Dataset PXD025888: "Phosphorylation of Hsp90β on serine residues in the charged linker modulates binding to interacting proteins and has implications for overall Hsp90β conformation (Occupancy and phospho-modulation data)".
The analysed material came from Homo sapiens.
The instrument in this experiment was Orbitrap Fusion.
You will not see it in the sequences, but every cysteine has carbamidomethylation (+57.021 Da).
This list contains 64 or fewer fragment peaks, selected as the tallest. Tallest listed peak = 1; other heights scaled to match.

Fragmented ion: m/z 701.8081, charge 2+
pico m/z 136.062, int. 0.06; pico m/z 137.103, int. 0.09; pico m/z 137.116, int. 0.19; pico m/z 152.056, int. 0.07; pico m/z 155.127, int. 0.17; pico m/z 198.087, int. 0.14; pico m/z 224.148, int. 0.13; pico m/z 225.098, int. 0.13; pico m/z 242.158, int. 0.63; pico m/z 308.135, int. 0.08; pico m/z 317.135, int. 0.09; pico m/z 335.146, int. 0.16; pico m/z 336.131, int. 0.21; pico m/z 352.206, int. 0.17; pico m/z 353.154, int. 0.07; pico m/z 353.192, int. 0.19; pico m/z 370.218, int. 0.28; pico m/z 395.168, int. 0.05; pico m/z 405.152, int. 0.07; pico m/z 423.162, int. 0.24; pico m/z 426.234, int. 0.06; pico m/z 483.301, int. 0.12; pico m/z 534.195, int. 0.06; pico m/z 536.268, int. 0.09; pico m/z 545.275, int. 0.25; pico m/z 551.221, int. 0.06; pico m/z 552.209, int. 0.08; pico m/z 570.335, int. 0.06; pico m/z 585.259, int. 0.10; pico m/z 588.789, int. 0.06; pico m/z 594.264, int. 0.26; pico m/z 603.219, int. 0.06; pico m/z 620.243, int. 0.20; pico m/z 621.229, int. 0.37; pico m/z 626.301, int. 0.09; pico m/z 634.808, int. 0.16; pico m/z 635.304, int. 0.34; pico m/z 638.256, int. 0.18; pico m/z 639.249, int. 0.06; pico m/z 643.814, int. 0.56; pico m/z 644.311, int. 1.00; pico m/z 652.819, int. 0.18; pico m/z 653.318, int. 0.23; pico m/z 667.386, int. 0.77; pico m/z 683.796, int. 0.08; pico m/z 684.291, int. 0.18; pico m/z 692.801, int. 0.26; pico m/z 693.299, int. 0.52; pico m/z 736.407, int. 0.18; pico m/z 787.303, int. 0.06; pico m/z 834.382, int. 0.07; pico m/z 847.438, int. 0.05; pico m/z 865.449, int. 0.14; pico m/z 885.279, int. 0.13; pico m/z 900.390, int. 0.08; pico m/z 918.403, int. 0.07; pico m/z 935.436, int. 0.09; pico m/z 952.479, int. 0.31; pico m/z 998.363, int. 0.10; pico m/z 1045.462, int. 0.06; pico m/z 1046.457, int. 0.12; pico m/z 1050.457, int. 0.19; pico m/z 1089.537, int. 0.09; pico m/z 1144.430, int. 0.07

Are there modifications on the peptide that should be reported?
Yes, it bears phosphorylation on S6 and a heavy SILAC label on K12.

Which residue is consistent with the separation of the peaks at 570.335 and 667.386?
A residue mass of 97.053, that of proline (P), matches the observed gap of 97.051.

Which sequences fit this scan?
QSHSES(+79.97)PSLQSK(+8.01)
How sure: 0.99

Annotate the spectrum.
y6	667.386
y2	242.158
parent-NH3^2	693.299
y9-H3PO4	952.479
y3	370.218
y10^2	594.264
parent-H2O^2	692.801
y10-H3PO4^2	545.275
b4-NH3	423.162
parent-H3PO4^2 13C	653.318
b3-NH3	336.131
y1-H2O	137.116
y9	1050.457
y3-NH3	353.192
b6-H3PO4	638.256
y7-H3PO4	736.407
parent-H3PO4^2	652.819
y1	155.127
y3-H2O	352.206
b3-H2O	335.146
b2-H2O	198.087
y8-H3PO4	865.449
int(SH)	225.098
y2-H2O	224.148
y4	483.301
y10-H2O^2	585.259
y10-H3PO4	1089.537
b5-NH3	552.209
b10-NH3	1144.430
b3	353.154
y7	834.382
b5-H2O	551.221
b6-H3PO4 13C	639.249
y5	570.335
y11-H3PO4^2	588.789
int(PSLQ)	426.234

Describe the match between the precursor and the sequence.
Since the calculated m/z is 701.8081, the error works out to 0.0 ppm.

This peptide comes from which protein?
Serine/arginine repetitive matrix protein 2 (SRRM2, Q9UQ35), residues 1078 to 1089.